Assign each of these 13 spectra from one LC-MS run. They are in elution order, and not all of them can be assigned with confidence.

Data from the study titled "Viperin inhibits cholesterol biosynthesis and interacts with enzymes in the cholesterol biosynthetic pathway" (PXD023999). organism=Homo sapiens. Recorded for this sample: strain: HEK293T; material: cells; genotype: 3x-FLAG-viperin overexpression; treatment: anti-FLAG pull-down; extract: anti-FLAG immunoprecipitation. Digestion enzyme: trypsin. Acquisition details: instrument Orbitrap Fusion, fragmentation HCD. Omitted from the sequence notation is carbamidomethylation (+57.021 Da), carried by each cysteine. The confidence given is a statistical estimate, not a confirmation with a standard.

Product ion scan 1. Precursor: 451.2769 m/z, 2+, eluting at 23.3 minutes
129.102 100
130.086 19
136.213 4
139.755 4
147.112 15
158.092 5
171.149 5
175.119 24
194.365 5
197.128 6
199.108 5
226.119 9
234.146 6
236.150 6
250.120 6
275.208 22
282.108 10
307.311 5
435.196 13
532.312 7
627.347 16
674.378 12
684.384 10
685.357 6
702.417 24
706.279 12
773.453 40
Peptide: KAGLAADKK (99%)
Molecular formula: C39H72N12O12
Calculated mass: 900.5393 Da
Precursor error: -0.0 ppm
Organism: Homo sapiens
Precursor neutral mass: 900.539 Da
Matched peaks:
- 129.102: y1-H2O
- 130.086: y1-NH3
- 147.112: y1
- 275.208: y2
- 532.312: y5
- 627.347: b7
- 702.417: y7
- 773.453: y8

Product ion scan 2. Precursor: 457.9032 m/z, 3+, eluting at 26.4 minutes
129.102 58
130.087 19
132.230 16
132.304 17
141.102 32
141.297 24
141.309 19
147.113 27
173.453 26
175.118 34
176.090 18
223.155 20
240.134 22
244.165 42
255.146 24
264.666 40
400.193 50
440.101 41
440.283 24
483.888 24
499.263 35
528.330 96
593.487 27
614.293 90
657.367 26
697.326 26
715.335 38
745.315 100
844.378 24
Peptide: RQDVDTEPQKR (99%)
Molecular formula: C55H94N20O21
Calculated mass: 1370.6902 Da
Precursor error: -1.8 ppm
Organism: Homo sapiens
Precursor neutral mass: 1370.688 Da
Matched peaks:
- 175.118: y1
- 264.666: y4^2
- 400.193: b3
- 499.263: b4
- 528.330: y4
- 614.293: b5
- 657.367: y5
- 697.326: b6-H2O
- 715.335: b6
- 844.378: b7

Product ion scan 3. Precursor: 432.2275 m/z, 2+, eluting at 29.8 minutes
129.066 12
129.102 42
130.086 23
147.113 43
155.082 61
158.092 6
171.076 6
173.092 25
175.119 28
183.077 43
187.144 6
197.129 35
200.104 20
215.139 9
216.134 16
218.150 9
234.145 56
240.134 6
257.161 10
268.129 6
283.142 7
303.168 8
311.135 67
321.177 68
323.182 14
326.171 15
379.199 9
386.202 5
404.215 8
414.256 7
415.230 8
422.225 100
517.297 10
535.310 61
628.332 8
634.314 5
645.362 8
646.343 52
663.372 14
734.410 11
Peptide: EAQLTSSK (99%)
Molecular formula: C35H62N10O15
Calculated mass: 862.4396 Da
Precursor error: +1.0 ppm
Organism: Homo sapiens
Precursor neutral mass: 862.440 Da
Matched peaks:
- 129.102: y1-H2O
- 130.086: y1-NH3
- 147.113: y1
- 173.092: a2
- 183.077: b2-H2O
- 187.144: internal-LT-CO
- 197.129: internal-LT-H2O
- 200.104: internal-AQ
- 215.139: internal-LT
- 216.134: y2-H2O
- 234.145: y2
- 303.168: y3-H2O
- 311.135: b3-H2O
- 321.177: y3
- 323.182: y6-H2O^2
- 404.215: y4-H2O
- 422.225: y4
- 517.297: y5-H2O
- 535.310: y5
- 645.362: y6-H2O
- 646.343: y6-NH3
- 663.372: y6
- 734.410: y7

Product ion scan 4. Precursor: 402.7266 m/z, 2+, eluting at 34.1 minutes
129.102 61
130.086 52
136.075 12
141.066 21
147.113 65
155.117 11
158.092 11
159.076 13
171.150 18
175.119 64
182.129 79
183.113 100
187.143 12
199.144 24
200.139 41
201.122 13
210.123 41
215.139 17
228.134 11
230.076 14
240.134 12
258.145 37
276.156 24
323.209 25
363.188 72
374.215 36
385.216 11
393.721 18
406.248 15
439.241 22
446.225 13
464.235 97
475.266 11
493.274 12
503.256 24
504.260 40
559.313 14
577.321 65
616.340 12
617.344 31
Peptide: KESEALK (35%)
Precursor neutral mass: 803.439 Da
Matched peaks:
- 129.102: y1-H2O
- 130.086: y1-NH3
- 147.113: y1
- 240.134: b2-H2O
- 258.145: b2
- 393.721: prec-H2O^2

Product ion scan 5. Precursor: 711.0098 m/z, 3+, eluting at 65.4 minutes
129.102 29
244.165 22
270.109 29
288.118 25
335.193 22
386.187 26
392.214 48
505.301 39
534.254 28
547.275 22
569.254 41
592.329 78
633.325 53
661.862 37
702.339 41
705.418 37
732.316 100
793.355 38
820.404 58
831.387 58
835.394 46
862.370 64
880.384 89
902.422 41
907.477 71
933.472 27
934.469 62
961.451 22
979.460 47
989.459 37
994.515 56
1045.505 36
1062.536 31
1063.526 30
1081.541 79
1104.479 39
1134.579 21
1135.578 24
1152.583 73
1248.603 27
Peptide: KGSSSSVCSVASSSDISLGSTK (99%)
Molecular formula: C84H147N25O37S
Calculated mass: 2130.0110 Da
Precursor error: -1.6 ppm
Organism: Homo sapiens
Precursor neutral mass: 2130.008 Da
Matched peaks:
- 129.102: y1-H2O
- 335.193: y3
- 392.214: y4
- 505.301: y5
- 534.254: b6
- 592.329: y6
- 633.325: b7
- 705.418: y7
- 793.355: b8
- 862.370: b9-H2O
- 880.384: b9
- 907.477: y9
- 961.451: b10-H2O
- 979.460: b10
- 994.515: y10
- 1063.526: y11-H2O
- 1081.541: y11
- 1134.579: y12-H2O
- 1135.578: y12-H2O+i
- 1152.583: y12

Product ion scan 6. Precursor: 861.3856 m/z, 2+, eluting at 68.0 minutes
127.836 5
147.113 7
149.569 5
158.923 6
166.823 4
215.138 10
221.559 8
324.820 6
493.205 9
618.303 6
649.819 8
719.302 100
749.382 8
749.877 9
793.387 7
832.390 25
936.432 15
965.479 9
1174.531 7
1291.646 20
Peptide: SSTSNANDIIPECADK (90%)
Molecular formula: C68H112N20O30S
Calculated mass: 1720.7574 Da
Precursor error: -0.4 ppm
Organism: Homo sapiens
Precursor neutral mass: 1720.757 Da
Matched peaks:
- 147.113: y1
- 493.205: y4
- 719.302: y6
- 832.390: y7
- 1174.531: y10

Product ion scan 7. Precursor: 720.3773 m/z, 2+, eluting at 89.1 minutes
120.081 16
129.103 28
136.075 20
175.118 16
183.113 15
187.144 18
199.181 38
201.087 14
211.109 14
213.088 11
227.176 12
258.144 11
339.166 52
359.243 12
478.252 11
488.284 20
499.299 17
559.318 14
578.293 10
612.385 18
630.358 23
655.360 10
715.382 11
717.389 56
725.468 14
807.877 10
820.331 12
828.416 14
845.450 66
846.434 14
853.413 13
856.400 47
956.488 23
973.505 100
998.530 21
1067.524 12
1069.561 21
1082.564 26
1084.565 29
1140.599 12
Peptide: EAVAAGDVDLPQVR (90%)
Molecular formula: C61H102N18O22
Calculated mass: 1438.7416 Da
Precursor error: -1.1 ppm
Organism: Homo sapiens
Precursor neutral mass: 1438.740 Da
Matched peaks:
- 175.118: y1
- 201.087: b2
- 499.299: y4
- 612.385: y5
- 998.530: y9
- 1069.561: y10
- 1140.599: y11

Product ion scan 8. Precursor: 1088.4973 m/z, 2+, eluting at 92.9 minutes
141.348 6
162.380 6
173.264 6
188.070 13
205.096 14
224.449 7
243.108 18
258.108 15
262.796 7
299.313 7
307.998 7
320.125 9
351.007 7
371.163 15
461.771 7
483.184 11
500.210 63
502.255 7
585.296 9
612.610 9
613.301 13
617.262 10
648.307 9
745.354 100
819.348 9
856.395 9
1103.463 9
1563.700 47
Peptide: NQQEIPSYLNDEPPEGSMK (90%)
Molecular formula: C92H142N24O35S
Calculated mass: 2174.9790 Da
Precursor error: +0.5 ppm
Organism: Homo sapiens
Precursor neutral mass: 2174.980 Da
Matched peaks:
- 243.108: b2
- 258.108: internal-QE
- 371.163: b3
- 483.184: b4-NH3
- 500.210: b4
- 585.296: a5
- 613.301: b5
- 648.307: y6
- 745.354: y7
- 856.395: y8-H2O
- 1103.463: y10
- 1563.700: y14

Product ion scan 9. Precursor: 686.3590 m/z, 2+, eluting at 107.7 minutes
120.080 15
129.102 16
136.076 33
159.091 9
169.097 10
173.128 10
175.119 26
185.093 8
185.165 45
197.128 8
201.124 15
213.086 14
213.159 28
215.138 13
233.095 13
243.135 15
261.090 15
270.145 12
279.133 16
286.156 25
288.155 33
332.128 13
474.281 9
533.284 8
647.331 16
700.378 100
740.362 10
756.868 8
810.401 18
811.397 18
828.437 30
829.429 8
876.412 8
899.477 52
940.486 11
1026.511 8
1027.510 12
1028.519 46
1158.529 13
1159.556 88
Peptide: LVMEAQPEWLR (99%)
Molecular formula: C62H98N16O17S
Calculated mass: 1370.7017 Da
Precursor error: +1.3 ppm
Organism: Homo sapiens
Precursor neutral mass: 1370.703 Da
Matched peaks:
- 159.091: Imm-W
- 175.119: y1
- 185.165: a2
- 213.159: b2
- 233.095: internal-ME-CO
- 261.090: internal-ME
- 332.128: internal-MEA
- 474.281: y3
- 700.378: y5
- 828.437: y6
- 899.477: y7
- 1028.519: y8
- 1159.556: y9

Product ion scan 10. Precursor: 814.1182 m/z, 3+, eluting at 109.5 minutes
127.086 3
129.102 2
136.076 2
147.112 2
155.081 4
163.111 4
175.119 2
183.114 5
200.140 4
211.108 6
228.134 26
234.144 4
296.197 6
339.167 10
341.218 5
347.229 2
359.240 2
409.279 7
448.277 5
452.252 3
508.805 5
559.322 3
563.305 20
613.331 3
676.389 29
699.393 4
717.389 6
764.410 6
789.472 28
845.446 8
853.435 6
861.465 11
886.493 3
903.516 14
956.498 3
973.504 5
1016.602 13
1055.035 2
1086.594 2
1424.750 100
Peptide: unidentified
Precursor neutral mass: 2439.333 Da

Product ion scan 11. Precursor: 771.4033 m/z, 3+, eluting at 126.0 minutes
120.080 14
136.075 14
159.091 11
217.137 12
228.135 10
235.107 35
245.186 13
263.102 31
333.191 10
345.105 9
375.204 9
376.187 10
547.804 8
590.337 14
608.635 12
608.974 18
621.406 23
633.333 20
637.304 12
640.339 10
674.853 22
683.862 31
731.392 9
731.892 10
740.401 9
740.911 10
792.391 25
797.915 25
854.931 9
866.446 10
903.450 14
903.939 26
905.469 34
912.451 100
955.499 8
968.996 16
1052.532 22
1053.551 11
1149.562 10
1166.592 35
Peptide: no peptide assigned
Precursor neutral mass: 2311.188 Da

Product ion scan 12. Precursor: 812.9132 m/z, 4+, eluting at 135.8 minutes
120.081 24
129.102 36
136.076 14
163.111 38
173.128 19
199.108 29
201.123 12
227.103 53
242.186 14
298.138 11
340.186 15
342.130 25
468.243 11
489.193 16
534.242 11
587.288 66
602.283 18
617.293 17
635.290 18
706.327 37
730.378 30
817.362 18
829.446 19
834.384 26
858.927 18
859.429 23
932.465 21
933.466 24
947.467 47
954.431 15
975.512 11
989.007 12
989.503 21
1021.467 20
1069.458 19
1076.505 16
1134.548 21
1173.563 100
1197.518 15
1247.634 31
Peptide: IKWDEYGEIIKPEDFLVPELQATEEEK (99%)
Molecular formula: C149H226N32O49
Calculated mass: 3247.6176 Da
Precursor error: +1.9 ppm
Organism: Homo sapiens
Precursor neutral mass: 3247.624 Da
Matched peaks:
- 120.081: Imm-F
- 129.102: y1-H2O
- 136.076: Imm-Y
- 199.108: internal-PE-CO
- 227.103: internal-PE
- 242.186: b2
- 340.186: internal-PEL
- 342.130: internal-PED
- 468.243: internal-PELQ
- 534.242: y4
- 587.288: y10^2
- 602.283: internal-PEDFL
- 635.290: y5
- 706.327: y6
- 817.362: y7-NH3
- 834.384: y7
- 858.927: b14^2
- 859.429: b14^2+i
- 932.465: b15^2
- 947.467: y8
- 989.007: b16^2
- 989.503: b16^2+i
- 1021.467: b8
- 1076.505: y9
- 1134.548: b9
- 1173.563: y10
- 1247.634: b10

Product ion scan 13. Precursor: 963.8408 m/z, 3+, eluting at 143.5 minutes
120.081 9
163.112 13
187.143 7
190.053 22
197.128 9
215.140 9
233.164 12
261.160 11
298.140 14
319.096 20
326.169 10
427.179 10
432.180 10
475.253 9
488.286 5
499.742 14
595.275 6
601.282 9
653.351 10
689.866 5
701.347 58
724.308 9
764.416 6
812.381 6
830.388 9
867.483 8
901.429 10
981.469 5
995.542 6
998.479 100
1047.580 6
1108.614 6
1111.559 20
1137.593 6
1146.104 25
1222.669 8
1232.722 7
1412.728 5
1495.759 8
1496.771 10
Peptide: LTEEQIEALLHTVTSILPAEPEAEQK (90%)
Molecular formula: C127H209N31O45
Calculated mass: 2888.5019 Da
Precursor error: -0.5 ppm
Organism: Homo sapiens
Precursor neutral mass: 2888.501 Da
Matched peaks:
- 187.143: a2
- 197.128: b2-H2O
- 215.140: b2
- 298.140: internal-PAE
- 326.169: b3-H2O
- 427.179: internal-AEPE
- 475.253: y4
- 499.742: y9^2
- 595.275: internal-PAEPEA
- 601.282: b5
- 689.866: b12^2
- 701.347: y6
- 812.381: y7-H2O
- 830.388: y7
- 901.429: y8
- 998.479: y9
- 1111.559: y10
- 1412.728: y13